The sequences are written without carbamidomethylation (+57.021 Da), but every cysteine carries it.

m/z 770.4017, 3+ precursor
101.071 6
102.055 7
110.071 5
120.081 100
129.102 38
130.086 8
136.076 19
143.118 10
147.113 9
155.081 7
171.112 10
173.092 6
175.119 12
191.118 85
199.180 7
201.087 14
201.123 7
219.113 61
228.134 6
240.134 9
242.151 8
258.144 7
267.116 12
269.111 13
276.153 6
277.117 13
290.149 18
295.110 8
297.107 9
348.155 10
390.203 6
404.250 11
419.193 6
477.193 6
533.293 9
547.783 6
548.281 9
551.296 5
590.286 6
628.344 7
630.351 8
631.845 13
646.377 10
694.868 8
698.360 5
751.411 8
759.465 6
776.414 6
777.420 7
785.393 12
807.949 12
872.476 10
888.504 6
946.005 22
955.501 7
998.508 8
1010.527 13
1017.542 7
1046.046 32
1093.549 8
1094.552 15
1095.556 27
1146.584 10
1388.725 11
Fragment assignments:
* 147.113 = y1 +K
* 276.153 = y2 +E
* 404.250 = y3 +K
* 533.293 = y4 +E
* 646.377 = y5 +L
* 759.465 = y6 +L
* 888.504 = y7 +E
* 1017.542 = y8 +E
* 1146.584 = y9 +E
* 1388.725 = y11 +NK
* 694.868 = y11++
* 751.411 = y12++ +I
* 807.949 = y13++ +L
* 872.476 = y14++ +E
* 946.005 = y15++ +F
* 1010.527 = y16++ +E
* 1046.046 = y17++ +A
* 219.113 = b2 +AF
* 290.149 = b3 +A
* 419.193 = b4 +E
* 129.102 = y1-H2O
* 130.086 = y1-NH3
* 258.144 = y2-H2O
* 191.118 = a2
* 173.092 = int AE-CO
* 201.087 = int AE
* 228.134 = int IN
* 277.117 = int EF
* 348.155 = int FAE
* 390.203 = int FEL
* 102.055 = immonium E
* 120.081 = immonium F
Proposed peptide: AFAEFELINKEEELLEKEK, confident, 99%
Formula: C105H165N23O35 | Calculated monoisotopic mass: 2308.1838 Da | Backbone bonds with an ion: 16 of 18 | Precursor neutral mass: 2308.183 Da

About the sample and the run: Origin (species): Homo sapiens. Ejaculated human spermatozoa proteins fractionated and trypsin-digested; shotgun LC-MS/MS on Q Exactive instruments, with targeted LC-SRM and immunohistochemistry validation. Conditions of this sample: material: ejaculated spermatozoa. For digestion, trypsin was used. The peptide ions were fragmented by HCD.